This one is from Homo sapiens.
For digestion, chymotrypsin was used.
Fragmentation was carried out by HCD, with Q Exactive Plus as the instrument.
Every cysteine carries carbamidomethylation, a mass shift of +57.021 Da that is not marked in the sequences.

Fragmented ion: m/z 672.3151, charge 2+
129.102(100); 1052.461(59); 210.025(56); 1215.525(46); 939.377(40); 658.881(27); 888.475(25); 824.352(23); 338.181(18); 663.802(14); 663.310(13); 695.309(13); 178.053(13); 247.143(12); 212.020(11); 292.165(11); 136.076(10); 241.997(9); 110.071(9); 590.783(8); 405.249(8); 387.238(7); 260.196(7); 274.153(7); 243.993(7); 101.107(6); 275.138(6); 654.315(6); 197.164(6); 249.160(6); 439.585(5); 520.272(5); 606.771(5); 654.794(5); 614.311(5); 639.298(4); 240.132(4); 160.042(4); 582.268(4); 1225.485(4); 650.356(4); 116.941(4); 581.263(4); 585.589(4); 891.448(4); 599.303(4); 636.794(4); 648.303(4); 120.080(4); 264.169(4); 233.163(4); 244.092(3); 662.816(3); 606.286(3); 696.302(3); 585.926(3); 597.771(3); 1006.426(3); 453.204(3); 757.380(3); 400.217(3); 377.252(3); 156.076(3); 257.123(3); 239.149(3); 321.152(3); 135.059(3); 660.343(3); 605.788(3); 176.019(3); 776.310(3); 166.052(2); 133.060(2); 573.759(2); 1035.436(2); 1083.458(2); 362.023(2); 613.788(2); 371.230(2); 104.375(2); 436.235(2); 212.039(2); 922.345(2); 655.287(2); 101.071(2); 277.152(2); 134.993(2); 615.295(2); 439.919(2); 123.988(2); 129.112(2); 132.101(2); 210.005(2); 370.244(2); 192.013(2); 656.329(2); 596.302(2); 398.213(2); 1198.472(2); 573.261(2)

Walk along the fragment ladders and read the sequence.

The precursor sits at m/z 672.3151 with charge 2+, so the neutral mass is 1342.616 Da.

y ladder from the C-terminus, baseline water + proton = 19.018:
y2 338.181: +319.163 = a gap that may be R + Y (this step gives no order)
y3 453.204: +115.023 = D
y4 581.263: +128.059 = Q
y5 695.309: +114.046 = N
y6 824.352: +129.043 = E
y7 939.377: +115.025 = D
y8 1052.461: +113.084 = L/I
y9 1215.525: +163.064 = Y
Gap between the last y ion and the whole peptide (MH+): 128.10 = K

b ladder (N-terminus first), start = proton (1.007):
b2 292.165: +291.158 = a gap that may be K + Y (this step gives no order)
b3 405.249: +113.084 = L/I
b4 520.272: +115.023 = D

Combined: KYLDENQD[gap 319.163]. These steps give only the mass of each gap. Any L could be I.

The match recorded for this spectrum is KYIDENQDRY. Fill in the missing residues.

The gap of 319.163 is RY, calculated 319.164.
Peptide mass: 1342.615 Da (calculated).

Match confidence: 0.99
Matched peaks:
101.071	Imm-Q
101.107	a1
129.112	Imm-R
136.076	Imm-Y
264.169	a2
274.153	b2-H2O
275.138	b2-NH3
292.165	b2
321.152	y2-NH3
338.181	y2
377.252	a3
387.238	b3-H2O
405.249	b3
453.204	y3
520.272	b4
573.261	b9-NH3++
573.759	b9-NH3++ isotope
581.263	y4
663.310	precursor-H2O++
663.802	precursor-NH3++
695.309	y5
824.352	y6
922.345	y7-NH3
939.377	y7
1035.436	y8-NH3
1052.461	y8
1215.525	y9